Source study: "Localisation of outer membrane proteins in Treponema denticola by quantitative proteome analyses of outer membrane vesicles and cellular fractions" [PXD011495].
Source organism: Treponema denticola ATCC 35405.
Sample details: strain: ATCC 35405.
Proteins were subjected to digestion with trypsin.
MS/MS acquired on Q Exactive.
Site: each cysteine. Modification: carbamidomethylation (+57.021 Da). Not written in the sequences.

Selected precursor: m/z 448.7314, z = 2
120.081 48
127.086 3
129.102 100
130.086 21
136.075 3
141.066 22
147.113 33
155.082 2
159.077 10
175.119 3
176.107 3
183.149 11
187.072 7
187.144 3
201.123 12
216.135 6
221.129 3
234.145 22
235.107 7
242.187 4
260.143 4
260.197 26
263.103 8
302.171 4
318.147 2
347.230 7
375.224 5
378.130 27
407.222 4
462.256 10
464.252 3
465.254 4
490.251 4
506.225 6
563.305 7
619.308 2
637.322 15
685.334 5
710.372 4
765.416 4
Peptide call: MKFDDLK
Match probability: 0.99
Formula: C40H65N9O12S | Precursor mass error: +1.0 ppm | Cleavages seen: 6 of 6 | Organism: Treponema denticola | Stretches of unproven order: none
Fragment ions: 120.081 is F immonium | 129.102 is y1-H2O | 130.086 is y1-NH3 | 147.113 is y1 | 242.187 is y2-H2O | 260.143 is b2 | 260.197 is y2 | 375.224 is y3 | 378.130 is internal FDD | 490.251 is y4 | 506.225 is internal KFDD | 619.308 is y5-H2O | 637.322 is y5 | 765.416 is y6
Likely also present: ADFTDISK (2+, m/z 448.72): 187.072 is b2 | 234.145 is y2 | 347.230 is y3 | 462.256 is y4 | 563.305 is y5 | 710.372 is y6